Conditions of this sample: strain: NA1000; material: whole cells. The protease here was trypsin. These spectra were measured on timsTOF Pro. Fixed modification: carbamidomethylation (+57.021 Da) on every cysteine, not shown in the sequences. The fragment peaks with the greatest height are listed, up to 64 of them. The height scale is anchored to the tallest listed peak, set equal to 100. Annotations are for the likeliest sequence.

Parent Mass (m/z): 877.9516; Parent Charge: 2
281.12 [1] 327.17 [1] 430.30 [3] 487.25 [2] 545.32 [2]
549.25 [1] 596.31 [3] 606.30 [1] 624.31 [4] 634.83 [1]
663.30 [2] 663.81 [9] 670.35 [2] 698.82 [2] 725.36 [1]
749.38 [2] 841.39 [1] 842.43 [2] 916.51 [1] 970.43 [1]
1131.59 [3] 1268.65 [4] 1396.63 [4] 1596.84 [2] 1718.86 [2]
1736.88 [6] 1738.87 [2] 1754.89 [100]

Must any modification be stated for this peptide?
No reportable modification.

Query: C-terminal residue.
Residue: lysine (K).

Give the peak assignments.
ion	m/z
y4	430.30
y5 +D	545.32
y10	1131.59
y11 +H	1268.65
y11 2+	634.83
y12 2+ +A	670.35
y14 2+ +SA	749.38
y15 +V	1596.84
y16 2+ +S	842.43
b6	487.25
b7 +H	624.31
b8 +T	725.36
b11 2+ +DEQ	549.25
b13 2+ +ID	663.30
b14 +A	1396.63
b14 2+	698.82
b4-H2O	327.17
b7-H2O	606.30
a7	596.31
precursor	1754.89

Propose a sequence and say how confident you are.
  ASVSAAHTDEQIDAVLK | 99%

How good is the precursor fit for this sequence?
The theoretical value, m/z 877.9496, yields a relative error of +2.3 ppm.

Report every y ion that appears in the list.
y4, y5, y10, y11, y12, y14, y15 and y16.

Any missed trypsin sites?
Missed cleavages: none.